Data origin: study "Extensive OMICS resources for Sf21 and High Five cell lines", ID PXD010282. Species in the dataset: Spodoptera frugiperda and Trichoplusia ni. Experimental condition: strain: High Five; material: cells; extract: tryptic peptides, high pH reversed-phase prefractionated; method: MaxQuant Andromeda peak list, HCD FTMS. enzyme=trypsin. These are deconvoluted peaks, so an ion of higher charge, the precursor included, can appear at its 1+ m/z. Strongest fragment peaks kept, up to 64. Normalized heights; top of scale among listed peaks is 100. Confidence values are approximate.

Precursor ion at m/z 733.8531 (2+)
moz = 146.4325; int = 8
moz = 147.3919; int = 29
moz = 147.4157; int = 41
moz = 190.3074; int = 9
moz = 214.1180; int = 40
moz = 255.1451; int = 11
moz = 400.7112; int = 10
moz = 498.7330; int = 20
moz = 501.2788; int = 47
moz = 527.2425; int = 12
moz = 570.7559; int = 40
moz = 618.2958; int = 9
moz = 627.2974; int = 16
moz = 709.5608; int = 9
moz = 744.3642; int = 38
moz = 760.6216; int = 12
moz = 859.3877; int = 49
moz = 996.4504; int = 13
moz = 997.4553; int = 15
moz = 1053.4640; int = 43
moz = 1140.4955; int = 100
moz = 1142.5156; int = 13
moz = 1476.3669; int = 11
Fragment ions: 501.2788 is y5; 744.3642 is y8; 859.3877 is y9; 996.4504 is y10; 498.7330 is y10++; 1053.4640 is y11; 527.2425 is y11++; 1140.4955 is y12; 570.7559 is y12++; 627.2974 is y13++; 214.1180 is b3; 255.1451 is y2-NH3; 618.2958 is y13-H2O++; 997.4553 is y10 iso1
Peptide: GGVLSGHDAGDASAPR (probable)
PTMs: none
Elemental formula: C59H95N21O23
Monoisotopic mass: 1465.6910 Da
Mass error: +0.5 ppm
Matched intensity: 76%
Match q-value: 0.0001
Source protein: Uncharacterized protein LOC113509034 isoform X3 (LOC113509034, A0A7E5X655)
Location: 940-955
Taxon: Trichoplusia ni
Neutral mass: 1465.692 Da